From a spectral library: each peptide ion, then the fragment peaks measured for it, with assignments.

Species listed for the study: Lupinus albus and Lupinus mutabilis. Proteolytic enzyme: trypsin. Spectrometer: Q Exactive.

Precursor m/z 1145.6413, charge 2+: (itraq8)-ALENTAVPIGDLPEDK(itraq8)
[136.078,16] | [141.097,52] | [143.095,98] | [145.107,132] | [147.112,49] | [149.119,10]
[159.107,17] | [161.113,28] | [163.113,30] | [183.152,19] | [201.185,165] | [203.186,59]
[205.193,21] | [219.196,137] | [221.196,46] | [227.105,12] | [305.213,81] cleaved tag | [342.133,27]
[348.257,25] a1 | [376.249,322] b1 | [383.196,49] | [451.318,342] y1 | [461.341,29] a2 | [489.334,155] b2
[566.347,84] y2 | [574.256,60] | [590.376,23] a3 | [618.377,179] b3 | [732.418,153] b4 | [792.438,360] y4
[805.474,26] a5 | [815.454,46] b5-H2O | [833.469,174] b5 | [837.396,44] | [860.483,38] | [876.507,57] a6
[886.493,105] b6-H2O | [904.507,627] b6 | [975.577,89] a7 | [983.505,48] | [985.555,66] b7-H2O | [1003.571,999] b7
[1069.527,42] | [1077.570,117] y7 | [1084.523,29] | [1136.628,133] parent-H2O 2+ | [1213.715,76] b9 | [1269.702,57] y9-H2O
[1287.708,756] y9 | [1385.761,173] b11 | [1457.812,50] y11 | [1498.841,100] b12 | [1672.891,42] y13 | [1839.937,56]
[1915.010,36] y15 | [1986.053,130]
Certainty: very strong, 99%

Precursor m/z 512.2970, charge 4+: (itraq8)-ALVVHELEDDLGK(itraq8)
[102.058,29] | [130.083,30] | [139.089,38] | [141.096,33] | [143.104,45] | [145.108,63]
[147.112,32] | [149.119,45] | [153.110,98] | [166.067,14] | [201.177,157] | [205.191,105]
[215.137,47] | [219.195,125] | [221.191,51] | [223.195,97] | [226.160,66] y1 2+ | [231.064,19]
[239.117,19] | [243.136,50] | [249.100,19] internal-HE-H2O | [254.674,65] y2 2+ | [267.111,70] internal-HE | [290.155,38]
[305.211,76] cleaved tag | [311.216,12] y3 2+ | [331.207,13] | [342.096,22] | [362.186,17] | [366.179,32] internal-VHE
[376.248,209] b1 | [398.770,22] | [412.769,283] b5 2+ | [451.317,276] y1 | [461.341,22] a2 | [463.292,79]
[477.290,636] b6 2+ | [489.332,199] b2 | [508.338,828] y2 | [519.833,47] | [533.832,244] b7 2+ | [560.405,32] a3
[564.402,49] | [584.334,26] | [588.401,259] b3 | [598.353,230] b8 2+ | [621.428,17] y3 | [624.262,18]
[646.865,27] b9-H2O 2+ | [655.866,265] b9 2+ | [659.474,15] a4 | [687.468,347] b4 | [693.442,26] | [704.375,87] b10-H2O 2+
[713.379,999] b10 2+ | [723.331,20] | [739.290,103] | [796.531,19] a5 | [824.527,58] b5 | [838.359,48]
[937.430,23] | [953.568,29] b6 | [1050.500,25] | [1121.551,45]
Certainty: very strong, 99%

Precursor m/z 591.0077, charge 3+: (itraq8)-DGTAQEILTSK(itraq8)
[102.058,226] | [127.085,72] | [129.097,120] | [130.070,129] | [136.078,425] | [139.089,69]
[141.094,172] | [143.104,279] | [145.106,324] | [147.105,192] | [153.101,79] | [157.102,71]
[159.095,151] | [161.111,125] | [163.111,221] | [171.098,69] | [181.103,74] | [183.113,90]
[185.122,71] | [187.115,172] | [189.092,74] | [191.108,229] | [201.170,625] | [203.162,217]
[205.178,114] | [215.133,95] | [219.196,469] | [221.194,184] | [223.203,83] | [259.098,69]
[265.121,77] | [305.212,323] cleaved tag | [388.264,78] | [404.261,85] | [418.294,331] | [420.236,128] b1
[451.318,999] y1 | [453.728,68] | [489.330,102] | [531.378,82] | [538.347,189] y2 | [558.294,73]
[562.341,94] | [564.403,338] | [578.317,107] | [614.382,131] | [639.399,187] y3 | [649.346,137] b4
[667.389,91] y10-H2O 2+ | [679.405,73] | [681.332,127] | [691.363,83] | [752.482,108] y4 | [758.431,97]
[775.464,135] | [777.396,180] b5 | [807.432,85] | [861.430,89] | [879.459,106] | [906.444,370] b6
[909.444,82] | [991.547,123] | [1019.531,119] b7 | [1094.518,75]
Certainty: very strong, 99%